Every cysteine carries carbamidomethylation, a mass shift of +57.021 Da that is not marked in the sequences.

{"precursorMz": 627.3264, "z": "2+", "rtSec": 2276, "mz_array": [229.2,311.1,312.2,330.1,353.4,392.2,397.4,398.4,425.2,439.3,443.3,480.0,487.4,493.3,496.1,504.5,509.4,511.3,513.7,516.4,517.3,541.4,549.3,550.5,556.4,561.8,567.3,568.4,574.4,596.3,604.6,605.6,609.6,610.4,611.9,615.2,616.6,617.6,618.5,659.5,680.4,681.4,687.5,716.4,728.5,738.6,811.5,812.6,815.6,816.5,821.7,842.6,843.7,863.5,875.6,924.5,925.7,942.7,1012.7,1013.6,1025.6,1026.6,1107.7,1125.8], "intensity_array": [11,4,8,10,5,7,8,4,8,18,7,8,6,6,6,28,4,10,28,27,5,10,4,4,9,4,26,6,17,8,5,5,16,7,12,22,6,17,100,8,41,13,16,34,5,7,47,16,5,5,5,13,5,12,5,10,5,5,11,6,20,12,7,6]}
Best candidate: LDTLMLQYEK, near certain
Share of listed intensity explained: 56%
Bond coverage: 7 of 9
Protein's organism: Trypanosoma brucei
Assignments: b2 = 229.2, b3-H2O = 312.2, b3 = 330.1, b4-H2O = 425.2, y3 = 439.3, b4 = 443.3, y8-H2O²⁺ = 504.5, y4-H2O = 549.3, b5-H2O = 556.4, y4 = 567.3, y4 isotope = 568.4, b5 = 574.4, precursor-H2O²⁺ = 618.5, a6 = 659.5, y5 = 680.4, y5 isotope = 681.4, b6 = 687.5, y6 = 811.5, y6 isotope = 812.6, b7 = 815.6, y7 = 924.5, y7 isotope = 925.7, y8 = 1025.6, y8 isotope = 1026.6, b9 = 1107.7

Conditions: Taxon: Trypanosoma brucei brucei TREU927. Digestion protease: trypsin. Spectra were acquired on LTQ Orbitrap Elite. Fragments were measured at unit resolution, so match them within 0.5 m/z.